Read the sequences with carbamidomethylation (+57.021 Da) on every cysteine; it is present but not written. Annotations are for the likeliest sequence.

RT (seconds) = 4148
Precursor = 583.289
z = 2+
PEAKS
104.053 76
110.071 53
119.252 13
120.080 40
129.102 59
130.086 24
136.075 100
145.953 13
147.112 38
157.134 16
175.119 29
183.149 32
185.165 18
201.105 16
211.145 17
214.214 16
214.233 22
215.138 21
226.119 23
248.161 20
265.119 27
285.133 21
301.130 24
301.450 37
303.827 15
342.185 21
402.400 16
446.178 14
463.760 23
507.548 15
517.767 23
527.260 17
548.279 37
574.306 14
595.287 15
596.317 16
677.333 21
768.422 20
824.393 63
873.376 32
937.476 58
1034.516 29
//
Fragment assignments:
| m/z | ion |
|---|---|
| 104.05 | immonium M |
| 110.07 | immonium H |
| 120.08 | immonium F |
| 129.10 | y1-H2O |
| 130.09 | y1-NH3 |
| 136.08 | immonium Y |
| 147.11 | y1 |
| 183.15 | int. PL-CO |
| 201.11 | a2 |
| 211.15 | int. PL |
| 248.16 | y2 |
| 265.12 | int. YT |
| 301.13 | int. HY |
| 342.19 | b3 |
| 517.77 | y8²⁺ |
| 527.26 | int. LFEH |
| 548.28 | y4 |
| 677.33 | y5 |
| 824.39 | y6 |
| 937.48 | y7 |
| 1034.52 | y8 |
What it could be:
1. MPLFEHYTK (prob. 99%)
Chemical formula: C55H80N12O14S
Calculated monoisotopic mass: 1164.5638 Da
Explained intensity: 66%
Backbone bonds with an ion: 7 of 8
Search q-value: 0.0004
Measured neutral mass: 1164.563 Da
Stretches of unproven order: H6-Y7

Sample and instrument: This one is from Sus scrofa domesticus. The proteins had been digested by trypsin. Which instrument and fragmentation? Q Exactive HF and HCD.